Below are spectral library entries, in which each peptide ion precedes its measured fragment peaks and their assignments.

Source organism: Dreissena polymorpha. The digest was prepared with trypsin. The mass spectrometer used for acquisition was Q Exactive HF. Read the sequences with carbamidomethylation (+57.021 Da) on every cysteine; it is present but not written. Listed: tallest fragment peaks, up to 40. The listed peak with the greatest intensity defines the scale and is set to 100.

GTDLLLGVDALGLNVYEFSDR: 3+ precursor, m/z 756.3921
159.09 | 10,
169.10 | 6,
171.11 | 6 (int. LG),
171.15 | 8,
175.12 | 45 (y1+),
185.06 | 8,
199.11 | 8,
201.12 | 31,
217.12 | 100,
256.09 | 52 (b3-H2O+),
274.10 | 35 (b3+),
287.13 | 8,
327.13 | 7,
362.10 | 7,
387.19 | 9 (b4+),
472.27 | 12,
524.24 | 23 (y4+),
600.31 | 7,
622.33 | 12,
653.29 | 21 (y5+),
654.28 | 7,
701.35 | 8,
711.36 | 7,
721.40 | 11,
792.44 | 10,
816.35 | 78 (y6+),
829.40 | 8,
861.44 | 7,
915.42 | 11 (y7+),
920.49 | 23,
1029.46 | 29 (y8+),
1043.54 | 8,
1067.56 | 33,
1138.60 | 38,
1142.54 | 8 (y9+),
1199.56 | 30 (y10+)
Estimated confidence: 99%

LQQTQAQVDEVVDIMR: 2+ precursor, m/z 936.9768
131.12 | 31,
175.12 | 31 (y1+),
208.10 | 9,
212.10 | 19 (int. QT-H2O),
213.09 | 9,
225.12 | 20 (b2-NH3+),
230.11 | 29 (int. QT),
240.10 | 11,
242.15 | 81 (b2+),
257.12 | 11 (int. QQ),
306.16 | 26 (y2+),
323.13 | 22,
340.16 | 19 (int. QQT-H2O),
341.14 | 25,
353.18 | 9 (b3-NH3+),
358.17 | 13 (int. QQT),
370.21 | 30 (b3+),
412.18 | 11,
419.24 | 67 (y3+),
429.21 | 9 (int. QTQA),
453.24 | 11 (b4-H2O+),
534.27 | 34 (y4+),
540.24 | 13,
585.36 | 9,
633.34 | 25 (y5+),
732.41 | 23 (y6+),
807.91 | 11,
861.45 | 49 (y7+),
976.47 | 81 (y8+),
1015.55 | 9,
1075.54 | 65 (y9+),
1185.59 | 11 (y10-H2O+),
1186.58 | 25 (y10-NH3+),
1203.60 | 65 (y10+),
1274.64 | 100 (y11+),
1385.67 | 25 (y12-NH3+),
1402.70 | 32 (y12+),
1503.74 | 60 (y13+),
1614.77 | 17 (y14-NH3+),
1631.81 | 23 (y14+)
Estimated confidence: 99%

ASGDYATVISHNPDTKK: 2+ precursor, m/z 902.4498
129.10 | 30 (y1-H2O+),
138.05 | 20,
175.12 | 20,
213.41 | 100,
275.21 | 17 (y2+),
331.12 | 31 (b4+),
376.26 | 30 (y3+),
588.33 | 55 (y5+),
702.38 | 25 (y6+),
747.32 | 22,
839.44 | 28 (y7+),
859.49 | 30,
885.47 | 25,
893.43 | 29 (prec-H2O++),
926.47 | 76 (y8+),
1039.55 | 87 (y9+),
1138.62 | 57 (y10+),
1239.67 | 34 (y11+),
1310.73 | 21
Estimated confidence: 99%

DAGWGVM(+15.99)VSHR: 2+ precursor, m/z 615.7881
86.10 | 41,
110.07 | 77 (imm H),
120.08 | 9,
129.10 | 14,
132.08 | 8,
157.06 | 8,
159.08 | 20 (a2+),
159.09 | 100 (imm W),
175.12 | 29 (y1+),
187.07 | 18 (b2+),
187.14 | 7,
203.07 | 9,
213.82 | 7,
216.11 | 19 (int. GW-CO),
244.09 | 7,
244.11 | 13 (int. GW),
312.18 | 7 (y2+),
399.21 | 19 (y3+),
401.20 | 10 (y7++),
402.18 | 12,
426.22 | 7,
453.73 | 8,
487.19 | 10 (b5+),
490.76 | 7 (y9-CH4SO++),
494.24 | 10 (y8++),
498.28 | 17 (y4+),
522.76 | 8 (y9++),
525.29 | 9,
581.31 | 23 (y5-CH4SO+),
596.33 | 10,
645.31 | 26 (y5+),
680.39 | 10 (y6-CH4SO+),
727.37 | 8,
737.41 | 65 (y7-CH4SO+),
744.38 | 9 (y6+),
801.40 | 59 (y7+),
828.41 | 11,
923.48 | 8 (y8-CH4SO+),
957.45 | 8,
980.50 | 9
Estimated confidence: 99%

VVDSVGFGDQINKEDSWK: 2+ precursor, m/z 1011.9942
147.11 | 15 (y1+),
159.09 | 13 (imm W),
166.05 | 60,
171.15 | 51 (a2+),
199.14 | 47 (b2+),
203.07 | 18 (int. DS),
237.09 | 18,
275.08 | 12,
284.12 | 32 (int. VDS-H2O),
294.11 | 24,
302.14 | 17 (int. VDS),
314.17 | 37 (b3+),
333.19 | 18 (y2+),
383.19 | 70 (b4-H2O+),
401.20 | 45 (b4+),
420.23 | 25 (y3+),
454.27 | 12,
457.18 | 13,
482.26 | 12 (b5-H2O+),
514.20 | 17,
535.25 | 16 (y4+),
613.36 | 22,
664.31 | 26,
762.36 | 26 (y13++),
792.39 | 11 (y6+),
855.41 | 19 (y15++),
906.43 | 40 (y7+),
1003.49 | 15 (prec-NH3++),
1019.51 | 21 (y8+),
1104.51 | 13,
1130.55 | 18 (y9-NH3+),
1147.58 | 23 (y9+),
1262.60 | 18 (y10+),
1319.63 | 62 (y11+),
1377.61 | 12,
1466.69 | 23 (y12+),
1506.70 | 15 (y13-NH3+),
1523.72 | 100 (y13+),
1525.70 | 23,
1622.77 | 11 (y14+)
Estimated confidence: 99%